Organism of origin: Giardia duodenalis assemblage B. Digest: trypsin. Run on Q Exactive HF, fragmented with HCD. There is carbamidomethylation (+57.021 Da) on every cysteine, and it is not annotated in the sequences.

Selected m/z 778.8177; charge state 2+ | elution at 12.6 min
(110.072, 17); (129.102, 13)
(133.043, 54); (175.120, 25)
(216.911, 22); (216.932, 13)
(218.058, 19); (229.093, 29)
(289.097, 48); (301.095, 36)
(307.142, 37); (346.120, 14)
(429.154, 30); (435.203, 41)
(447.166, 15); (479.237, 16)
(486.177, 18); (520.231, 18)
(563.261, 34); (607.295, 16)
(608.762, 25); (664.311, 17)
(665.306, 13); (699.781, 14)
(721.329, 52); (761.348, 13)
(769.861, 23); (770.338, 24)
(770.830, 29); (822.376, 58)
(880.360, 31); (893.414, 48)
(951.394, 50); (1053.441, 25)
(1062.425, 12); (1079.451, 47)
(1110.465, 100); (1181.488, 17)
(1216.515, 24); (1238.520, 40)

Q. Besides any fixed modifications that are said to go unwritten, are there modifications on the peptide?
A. No modifications to list.

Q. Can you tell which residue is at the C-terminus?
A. K, lysine.

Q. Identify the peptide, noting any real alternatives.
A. GTCGAGCATGTGAGACK (firm, 99%)

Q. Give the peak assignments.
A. 307.142 (y2), 435.203 (y4), 563.261 (y6), 664.311 (y7), 721.329 (y8), 822.376 (y9), 893.414 (y10), 1053.441 (y11), 1110.465 (y12), 1181.488 (y13), 1238.520 (y14), 699.781 (y15^2), 447.166 (b5), 129.102 (y1-H2O), 301.095 (b3-H2O), 429.154 (b5-H2O), 486.177 (b6-H2O), 218.058 (internal-CG), 289.097 (internal-CGA), 346.120 (internal-CGAG), 133.043 (imm(C(cam)))
Probably co-isolated: NNLHQAGSTDQCGR/2 at m/z 779.34, with 175.120 (y1), 229.093 (b2), 479.237 (b4), 520.231 (y4), 607.295 (b5), 880.360 (y8), 951.394 (y9), 1079.451 (y10), 1216.515 (y11)